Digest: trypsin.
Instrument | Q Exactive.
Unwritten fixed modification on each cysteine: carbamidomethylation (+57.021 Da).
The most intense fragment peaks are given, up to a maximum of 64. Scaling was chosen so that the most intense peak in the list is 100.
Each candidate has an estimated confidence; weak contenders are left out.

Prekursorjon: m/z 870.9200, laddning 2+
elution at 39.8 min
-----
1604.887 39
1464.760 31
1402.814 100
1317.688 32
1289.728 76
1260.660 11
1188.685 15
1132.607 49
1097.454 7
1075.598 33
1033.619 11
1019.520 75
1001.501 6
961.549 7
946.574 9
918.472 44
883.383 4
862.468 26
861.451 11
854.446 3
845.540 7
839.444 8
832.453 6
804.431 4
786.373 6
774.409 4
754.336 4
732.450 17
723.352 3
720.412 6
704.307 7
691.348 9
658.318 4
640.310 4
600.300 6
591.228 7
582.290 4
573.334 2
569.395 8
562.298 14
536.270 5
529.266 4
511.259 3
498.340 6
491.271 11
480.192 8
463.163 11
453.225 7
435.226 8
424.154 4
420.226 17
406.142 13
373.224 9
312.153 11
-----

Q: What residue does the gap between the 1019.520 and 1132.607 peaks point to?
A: Gap of 113.087 observed, consistent with residue mass 113.084 for leucine or isoleucine (L/I).

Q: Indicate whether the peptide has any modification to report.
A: Yes. The peptide carries the following: oxidation on M2.

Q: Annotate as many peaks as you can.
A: 420.226 y3 | 491.271 y4 | 562.298 y5 | 691.348 y6 | 804.431 y7 | 861.451 y8 | 918.472 y9 | 1019.520 y10 | 1132.607 y11 | 1260.660 y12 | 1317.688 y13 | 1464.760 y14 | 424.154 b3 | 1001.501 y10-H2O | 406.142 b3-H2O | 463.163 b4-H2O | 591.228 b5-H2O | 658.318 b6-CH4SO | 704.307 b6-H2O | 480.192 internal M[+15.9949]FGQ

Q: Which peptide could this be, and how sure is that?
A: {"EM[+15.9949]FGQLTGGLEAAWSK": "very high, 99%"}

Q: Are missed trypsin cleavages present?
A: None present.